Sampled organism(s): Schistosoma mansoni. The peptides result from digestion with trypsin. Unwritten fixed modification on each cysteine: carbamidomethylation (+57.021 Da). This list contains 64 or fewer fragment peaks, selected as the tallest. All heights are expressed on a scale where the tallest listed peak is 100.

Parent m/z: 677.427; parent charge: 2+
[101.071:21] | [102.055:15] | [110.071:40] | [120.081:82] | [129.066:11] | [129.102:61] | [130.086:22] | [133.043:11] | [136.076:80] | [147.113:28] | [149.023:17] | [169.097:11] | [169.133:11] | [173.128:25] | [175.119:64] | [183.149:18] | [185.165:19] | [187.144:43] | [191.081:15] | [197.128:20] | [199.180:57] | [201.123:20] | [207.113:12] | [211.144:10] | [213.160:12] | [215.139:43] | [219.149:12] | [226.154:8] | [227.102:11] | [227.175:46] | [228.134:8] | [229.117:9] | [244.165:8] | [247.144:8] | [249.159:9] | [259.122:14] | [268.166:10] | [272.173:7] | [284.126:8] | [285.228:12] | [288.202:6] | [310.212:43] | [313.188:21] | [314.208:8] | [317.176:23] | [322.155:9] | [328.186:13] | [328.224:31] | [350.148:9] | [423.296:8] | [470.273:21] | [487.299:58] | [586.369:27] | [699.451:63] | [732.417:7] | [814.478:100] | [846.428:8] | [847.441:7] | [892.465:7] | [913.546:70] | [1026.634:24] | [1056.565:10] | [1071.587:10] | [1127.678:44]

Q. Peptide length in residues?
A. Number of residues: 12.

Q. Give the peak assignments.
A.
- internal VP-CO, 169.133
- y(1), 175.119
- internal LV-CO, 185.165
- internal LT-CO, 187.144
- internal VP, 197.128
- a(2), 199.180
- internal DL-CO, 201.123
- internal LV, 213.160
- internal LT, 215.139
- b(2), 227.175
- internal DL, 229.117
- b(3)-H2O, 310.212
- internal PSK, 313.188
- internal TLV, 314.208
- internal LVD, 328.186
- b(3), 328.224
- b(4)-H2O, 423.296
- y(4)-NH3, 470.273
- y(4), 487.299
- y(5), 586.369
- y(6), 699.451
- y(7), 814.478
- y(8), 913.546
- y(9), 1026.634
- y(10), 1127.678

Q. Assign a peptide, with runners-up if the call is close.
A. LLTLVDLVPSKR [99%]

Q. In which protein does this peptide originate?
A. Growth factor receptor-bound protein, putative (G4M1G7), residues 153 to 164.

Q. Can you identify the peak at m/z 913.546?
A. The peak at m/z 913.546 is y(8): the last 8 residues (VDLVPSKR), charge 1+.

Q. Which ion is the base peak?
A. Peak at m/z 814.478, assigned y(7): the last 7 residues (DLVPSKR), charge 1+.